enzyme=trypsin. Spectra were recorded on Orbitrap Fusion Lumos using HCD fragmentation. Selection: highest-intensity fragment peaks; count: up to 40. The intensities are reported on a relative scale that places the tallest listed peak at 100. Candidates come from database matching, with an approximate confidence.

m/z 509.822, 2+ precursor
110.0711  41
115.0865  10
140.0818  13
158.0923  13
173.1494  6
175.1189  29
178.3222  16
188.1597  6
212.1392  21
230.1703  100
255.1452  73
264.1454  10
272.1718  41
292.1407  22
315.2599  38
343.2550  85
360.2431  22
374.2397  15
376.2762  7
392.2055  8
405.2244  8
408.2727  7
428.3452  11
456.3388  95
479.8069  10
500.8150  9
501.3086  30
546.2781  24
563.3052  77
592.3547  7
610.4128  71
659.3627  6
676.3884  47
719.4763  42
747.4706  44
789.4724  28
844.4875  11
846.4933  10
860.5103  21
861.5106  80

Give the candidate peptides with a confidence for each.
(+229.16)-LLPGHPR [0.99]

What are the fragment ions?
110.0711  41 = imm H
115.0865  10 = unknown
140.0818  13 = unknown
158.0923  13 = y1-NH3
173.1494  6 = unknown
175.1189  29 = y1
178.3222  16 = unknown
188.1597  6 = unknown
212.1392  21 = unknown
230.1703  100 = cleaved tag
255.1452  73 = y2-NH3
264.1454  10 = unknown
272.1718  41 = y2
292.1407  22 = PGH internal
315.2599  38 = a1
343.2550  85 = b1
360.2431  22 = unknown
374.2397  15 = b5 2+
376.2762  7 = unknown
392.2055  8 = y3-NH3
405.2244  8 = LPGH internal
408.2727  7 = unknown
428.3452  11 = a2
456.3388  95 = b2
479.8069  10 = unknown
500.8150  9 = p-H2O 2+
501.3086  30 = p-NH3 2+
546.2781  24 = y5-NH3
563.3052  77 = y5
592.3547  7 = unknown
610.4128  71 = b4
659.3627  6 = y6-NH3
676.3884  47 = y6
719.4763  42 = a5
747.4706  44 = b5
789.4724  28 = unknown
844.4875  11 = unknown
846.4933  10 = unknown
860.5103  21 = unknown
861.5106  80 = unknown